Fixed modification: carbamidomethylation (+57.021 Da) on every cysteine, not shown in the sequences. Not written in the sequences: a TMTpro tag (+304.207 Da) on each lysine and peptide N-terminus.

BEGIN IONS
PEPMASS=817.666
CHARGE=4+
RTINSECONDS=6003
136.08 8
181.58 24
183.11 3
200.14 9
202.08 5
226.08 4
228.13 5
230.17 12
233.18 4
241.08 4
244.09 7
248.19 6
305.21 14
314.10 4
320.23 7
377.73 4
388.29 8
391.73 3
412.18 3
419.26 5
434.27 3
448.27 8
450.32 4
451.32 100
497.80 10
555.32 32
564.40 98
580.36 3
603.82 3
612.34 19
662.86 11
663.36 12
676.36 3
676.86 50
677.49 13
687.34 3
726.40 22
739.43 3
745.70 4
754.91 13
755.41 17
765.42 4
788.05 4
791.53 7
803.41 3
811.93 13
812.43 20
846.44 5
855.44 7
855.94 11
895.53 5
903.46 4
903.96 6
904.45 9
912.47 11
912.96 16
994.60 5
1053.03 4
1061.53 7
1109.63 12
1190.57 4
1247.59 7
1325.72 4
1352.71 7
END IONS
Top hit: RSYALVDNEVGNSNIS(+79.97)DEENIIK
Confidence in the match: 0.70
Next best: RSYALVDNEVGNS(+79.97)NISDEENIIK [0.25]
Protein: RNA-binding protein, putative (PF3D7_0605100, C6KSP9) | Taxon: Plasmodium falciparum | Observed mass: 3266.635 Da
Peak annotations under the best match:
451.32 → y1 +K
564.40 → y2 +I
677.49 → y3 +I
791.53 → y4 +N
391.73 → b4++
895.53 → b5 +L
448.27 → b5++
994.60 → b6 +V
497.80 → b6++
1109.63 → b7 +D
555.32 → b7++
612.34 → b8++ +N
1352.71 → b9 +E
676.86 → b9++
726.40 → b10++ +V
754.91 → b11++ +G
811.93 → b12++ +N
855.44 → b13++ +S
912.47 → b14++ +N
765.42 → b4-NH3
603.82 → b8-NH3++
803.41 → b12-NH3++
846.44 → b13-H2O++
903.46 → b14-H2O++
903.96 → b14-NH3++
200.14 → int. NI-CO
202.08 → int. NS
226.08 → int. NE-H2O
228.13 → int. NI
244.09 → int. NE
136.08 → imm. Y
305.21 → intact tag
755.41 → b11++ 13C
812.43 → b12++ 13C
855.94 → b13++ 13C
904.45 → b14-NH3++ 13C
912.96 → b14++ 13C

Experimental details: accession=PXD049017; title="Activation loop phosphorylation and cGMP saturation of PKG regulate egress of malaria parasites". Species sampled: Plasmodium falciparum 3D7. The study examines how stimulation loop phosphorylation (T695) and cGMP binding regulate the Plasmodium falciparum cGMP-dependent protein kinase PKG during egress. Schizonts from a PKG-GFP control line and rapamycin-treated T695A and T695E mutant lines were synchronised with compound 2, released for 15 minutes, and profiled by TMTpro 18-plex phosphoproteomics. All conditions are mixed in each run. Recorded for this sample: strain: 3D7; material: schizonts; treatment: compound 2 for 2 h then washout for 15 min; extract: phosphopeptides (SMOAC TiO2 and Fe-NTA), high pH reversed-phase fraction; tmt mix: PKG-GFP control, pkg T695A and pkg T695E lines (rapamycin treated), 3 biological x 2 technical replicates; fraction: 4. Proteolysis was carried out with trypsin. Mass spectrometer Orbitrap Eclipse, fragmentation HCD.